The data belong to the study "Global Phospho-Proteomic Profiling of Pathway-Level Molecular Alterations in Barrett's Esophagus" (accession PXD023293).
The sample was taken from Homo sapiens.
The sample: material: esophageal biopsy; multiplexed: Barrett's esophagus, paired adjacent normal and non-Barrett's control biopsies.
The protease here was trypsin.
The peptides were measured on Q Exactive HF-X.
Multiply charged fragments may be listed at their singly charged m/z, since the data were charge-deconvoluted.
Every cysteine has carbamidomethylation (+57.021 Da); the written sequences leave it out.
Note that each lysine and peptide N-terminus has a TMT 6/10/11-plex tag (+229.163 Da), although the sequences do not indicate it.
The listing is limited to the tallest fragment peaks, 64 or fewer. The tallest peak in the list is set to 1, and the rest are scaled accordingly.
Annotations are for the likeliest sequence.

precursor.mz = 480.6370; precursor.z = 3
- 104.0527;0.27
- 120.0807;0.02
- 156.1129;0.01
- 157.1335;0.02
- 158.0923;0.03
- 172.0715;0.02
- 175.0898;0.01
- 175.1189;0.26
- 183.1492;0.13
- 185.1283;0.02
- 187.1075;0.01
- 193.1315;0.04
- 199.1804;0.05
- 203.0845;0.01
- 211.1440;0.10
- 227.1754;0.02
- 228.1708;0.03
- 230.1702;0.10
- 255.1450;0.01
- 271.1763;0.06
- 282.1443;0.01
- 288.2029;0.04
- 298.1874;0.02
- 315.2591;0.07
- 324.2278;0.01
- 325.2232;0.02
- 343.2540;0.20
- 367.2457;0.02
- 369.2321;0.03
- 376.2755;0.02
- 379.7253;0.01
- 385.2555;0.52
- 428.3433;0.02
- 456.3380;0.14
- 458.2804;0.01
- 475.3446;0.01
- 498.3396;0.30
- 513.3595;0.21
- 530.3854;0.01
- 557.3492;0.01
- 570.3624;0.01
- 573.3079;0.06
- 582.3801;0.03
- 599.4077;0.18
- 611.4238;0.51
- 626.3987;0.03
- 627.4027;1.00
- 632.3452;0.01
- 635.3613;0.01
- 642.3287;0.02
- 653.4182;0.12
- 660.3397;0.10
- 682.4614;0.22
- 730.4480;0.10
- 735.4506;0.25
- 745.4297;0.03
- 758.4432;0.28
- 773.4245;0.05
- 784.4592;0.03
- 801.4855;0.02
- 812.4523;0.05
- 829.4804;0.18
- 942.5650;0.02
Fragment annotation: [(175.1189, "y1 +R"), (288.2029, "y2 +I"), (385.2555, "y3 +P"), (193.1315, "y3++"), (498.3396, "y4 +L"), (611.4238, "y5 +L"), (682.4614, "y6 +A"), (343.2540, "b1 +L"), (456.3380, "b2 +I"), (513.3595, "b3 +G"), (627.4027, "b4 +N"), (758.4432, "b5 +M"), (829.4804, "b6 +A"), (942.5650, "b7 +L"), (158.0923, "y1-NH3"), (271.1763, "y2-NH3"), (367.2457, "y3-H2O"), (812.4523, "b6-NH3"), (315.2591, "a1"), (428.3433, "a2"), (599.4077, "a4"), (730.4480, "a5"), (801.4855, "a6"), (157.1335, "internal AL-CO"), (172.0715, "internal GN"), (175.0898, "internal MA-CO"), (183.1492, "internal LP-CO"), (185.1283, "internal AL"), (199.1804, "internal LL-CO"), (203.0845, "internal MA"), (211.1440, "internal LP"), (227.1754, "internal LL"), (324.2278, "internal LLP"), (104.0527, "Imm-M"), (230.1702, "intact tag")]
Ranking:
- LIGNMALLPIR (confidence 0.99)
Mods: only the fixed ones | Error: -0.4 ppm | Share of listed intensity explained: 84% | Bond coverage: 10 of 10 | Residues the ladder does not order: none